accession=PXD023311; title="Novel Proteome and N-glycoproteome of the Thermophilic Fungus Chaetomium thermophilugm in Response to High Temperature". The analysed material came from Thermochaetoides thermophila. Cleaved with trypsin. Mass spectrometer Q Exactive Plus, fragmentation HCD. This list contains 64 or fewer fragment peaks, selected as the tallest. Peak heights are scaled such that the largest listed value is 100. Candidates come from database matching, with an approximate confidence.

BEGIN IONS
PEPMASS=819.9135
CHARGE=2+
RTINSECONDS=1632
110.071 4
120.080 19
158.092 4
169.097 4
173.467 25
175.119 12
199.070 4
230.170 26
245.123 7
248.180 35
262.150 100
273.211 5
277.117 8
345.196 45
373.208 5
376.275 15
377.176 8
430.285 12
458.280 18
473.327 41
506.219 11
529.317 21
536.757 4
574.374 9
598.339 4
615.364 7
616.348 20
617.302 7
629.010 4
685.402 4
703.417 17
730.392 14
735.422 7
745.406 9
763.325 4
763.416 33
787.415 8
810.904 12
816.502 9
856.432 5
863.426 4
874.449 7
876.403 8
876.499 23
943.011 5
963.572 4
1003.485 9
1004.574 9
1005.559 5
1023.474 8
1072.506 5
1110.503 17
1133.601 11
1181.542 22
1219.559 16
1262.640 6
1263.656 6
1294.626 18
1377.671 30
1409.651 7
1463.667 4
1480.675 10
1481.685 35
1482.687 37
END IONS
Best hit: [TMT6plex]-DIASFIQEEDSR
Estimated confidence: 99%
Other possibilities: none
Chemical formula: C67[13C]4H112N17[15N]O26; Calculated monoisotopic mass: 1637.8100 Da; Precursor error: +1.5 ppm; Share of listed intensity explained: 56%; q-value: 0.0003; From protein: 3-isopropylmalate dehydratase (CTHT_0030240, G0S3Q4); Residues the ladder does not order: Q7-E8
What each peak is: 120.080: imm F, 158.092: y1-NH3, 175.119: y1, 230.170: whole tag, 245.123: y2-NH3, 262.150: y2, 345.196: b1, 377.176: y3, 430.285: a2, 458.280: b2, 506.219: y4, 529.317: b3, 598.339: b4-H2O, 616.348: b4, 735.422: a5, 745.406: b5-H2O, 763.325: y6, 763.416: b5, 810.904: p-H2O++, 876.403: y7, 876.499: b6, 1023.474: y8, 1110.503: y9, 1133.601: b8, 1181.542: y10, 1262.640: b9, 1294.626: y11, 1377.671: b10